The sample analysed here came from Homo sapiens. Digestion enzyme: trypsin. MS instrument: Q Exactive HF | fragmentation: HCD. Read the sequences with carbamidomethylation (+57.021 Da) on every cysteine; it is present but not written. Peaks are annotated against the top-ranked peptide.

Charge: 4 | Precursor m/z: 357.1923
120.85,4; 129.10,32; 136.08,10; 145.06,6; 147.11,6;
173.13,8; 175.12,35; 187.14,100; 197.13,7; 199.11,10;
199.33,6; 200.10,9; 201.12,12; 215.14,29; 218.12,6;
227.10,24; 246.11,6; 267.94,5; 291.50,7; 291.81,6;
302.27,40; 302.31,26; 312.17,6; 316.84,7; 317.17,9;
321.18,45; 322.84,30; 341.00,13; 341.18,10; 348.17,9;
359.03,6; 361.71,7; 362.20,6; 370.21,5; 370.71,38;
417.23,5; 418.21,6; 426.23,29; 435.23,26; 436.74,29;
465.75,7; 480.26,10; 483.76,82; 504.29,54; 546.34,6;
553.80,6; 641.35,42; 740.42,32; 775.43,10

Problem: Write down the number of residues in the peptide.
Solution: It has 13 residues.

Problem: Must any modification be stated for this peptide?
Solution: No modification to report.

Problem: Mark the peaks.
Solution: 187.14 (a2+); 483.76 (y8++); 504.29 (y4+); 321.18 (y5++); 641.35 (y5+); 370.71 (y6++); 175.12 (y1+); 740.42 (y6+); 322.84 (y8+++); 215.14 (b2+); 426.23 (y7-H2O++); 435.23 (y7++); 227.10 (int(PE)); 201.12 (int(LS)); 199.11 (int(TP)); 341.18 (b4-H2O+); 173.13 (int(LS-CO)); 361.71 (y6-H2O++); 197.13 (b2-H2O+); 246.11 (int(SGT)); 362.20 (y6-NH3++); 312.17 (y5-H2O++); 145.06 (int(SG))

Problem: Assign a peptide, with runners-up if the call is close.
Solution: TLSGTPEVHSNKR - 99%

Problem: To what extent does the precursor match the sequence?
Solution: The deviation from the calculated m/z of 357.1916 is +2.0 ppm.

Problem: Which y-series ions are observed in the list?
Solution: y1, y4, y5, y6, y7 and y8.